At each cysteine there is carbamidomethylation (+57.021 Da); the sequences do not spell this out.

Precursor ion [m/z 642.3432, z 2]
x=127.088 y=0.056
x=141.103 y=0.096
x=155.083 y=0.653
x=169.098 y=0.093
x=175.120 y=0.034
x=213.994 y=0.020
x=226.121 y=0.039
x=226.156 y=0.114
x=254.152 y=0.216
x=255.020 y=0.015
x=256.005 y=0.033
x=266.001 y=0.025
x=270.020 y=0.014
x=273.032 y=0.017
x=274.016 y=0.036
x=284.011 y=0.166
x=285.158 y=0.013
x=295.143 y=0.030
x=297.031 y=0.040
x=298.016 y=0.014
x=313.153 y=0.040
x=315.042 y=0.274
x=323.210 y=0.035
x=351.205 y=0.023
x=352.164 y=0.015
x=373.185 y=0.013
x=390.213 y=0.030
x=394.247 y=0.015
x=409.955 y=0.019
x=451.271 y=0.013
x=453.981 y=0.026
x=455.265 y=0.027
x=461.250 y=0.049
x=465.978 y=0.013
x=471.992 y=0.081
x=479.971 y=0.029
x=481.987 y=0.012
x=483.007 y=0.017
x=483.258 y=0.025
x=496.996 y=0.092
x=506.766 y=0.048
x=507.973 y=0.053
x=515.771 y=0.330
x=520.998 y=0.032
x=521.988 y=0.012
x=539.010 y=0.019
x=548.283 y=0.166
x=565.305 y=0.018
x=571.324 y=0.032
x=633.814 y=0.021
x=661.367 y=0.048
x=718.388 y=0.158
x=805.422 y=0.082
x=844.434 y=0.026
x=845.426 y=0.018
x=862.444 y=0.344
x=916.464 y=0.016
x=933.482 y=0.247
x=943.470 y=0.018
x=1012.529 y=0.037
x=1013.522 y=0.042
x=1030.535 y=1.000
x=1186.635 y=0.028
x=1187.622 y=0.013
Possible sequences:
#1 PGVPAGSGLSASQR	almost certain, 99%
Modified residues: none
Explained intensity: 75%
From protein: Guided entry of tail-anchored proteins factor CAMLG (CAMLG, P49069)
Neutral mass: 1282.672 Da
Order not fixed by the main ion series: S12-Q13
Ion assignments:
x=127.088 y=0.056 a2
x=141.103 y=0.096 internal PA-28
x=155.083 y=0.653 b2
x=169.098 y=0.093 internal PA
x=175.120 y=0.034 y1
x=213.994 y=0.020 n/a
x=226.121 y=0.039 internal PAG
x=226.156 y=0.114 a3
x=254.152 y=0.216 b3
x=255.020 y=0.015 n/a
x=256.005 y=0.033 n/a
x=266.001 y=0.025 n/a
x=270.020 y=0.014 n/a
x=273.032 y=0.017 n/a
x=274.016 y=0.036 n/a
x=284.011 y=0.166 n/a
x=285.158 y=0.013 n/a
x=295.143 y=0.030 n/a
x=297.031 y=0.040 n/a
x=298.016 y=0.014 n/a
x=313.153 y=0.040 internal PAGS
x=315.042 y=0.274 n/a
x=323.210 y=0.035 a4
x=351.205 y=0.023 b4
x=352.164 y=0.015 n/a
x=373.185 y=0.013 y3-17
x=390.213 y=0.030 y3
x=394.247 y=0.015 n/a
x=409.955 y=0.019 n/a
x=451.271 y=0.013 n/a
x=453.981 y=0.026 n/a
x=455.265 y=0.027 n/a
x=461.250 y=0.049 y4
x=465.978 y=0.013 n/a
x=471.992 y=0.081 n/a
x=479.971 y=0.029 n/a
x=481.987 y=0.012 n/a
x=483.007 y=0.017 n/a
x=483.258 y=0.025 internal PAGSGL
x=496.996 y=0.092 n/a
x=506.766 y=0.048 y11-18(2+)
x=507.973 y=0.053 n/a
x=515.771 y=0.330 y11(2+)
x=520.998 y=0.032 n/a
x=521.988 y=0.012 n/a
x=539.010 y=0.019 n/a
x=548.283 y=0.166 y5
x=565.305 y=0.018 y12(2+)
x=571.324 y=0.032 n/a
x=633.814 y=0.021 n/a
x=661.367 y=0.048 y6
x=718.388 y=0.158 y7
x=805.422 y=0.082 y8
x=844.434 y=0.026 y9-18
x=845.426 y=0.018 n/a
x=862.444 y=0.344 y9
x=916.464 y=0.016 n/a
x=933.482 y=0.247 y10
x=943.470 y=0.018 n/a
x=1012.529 y=0.037 y11-18
x=1013.522 y=0.042 n/a
x=1030.535 y=1.000 y11
x=1186.635 y=0.028 y13
x=1187.622 y=0.013 n/a

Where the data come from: The biological material was derived from Homo sapiens. Enzyme: trypsin. Peptide fragmentation: HCD.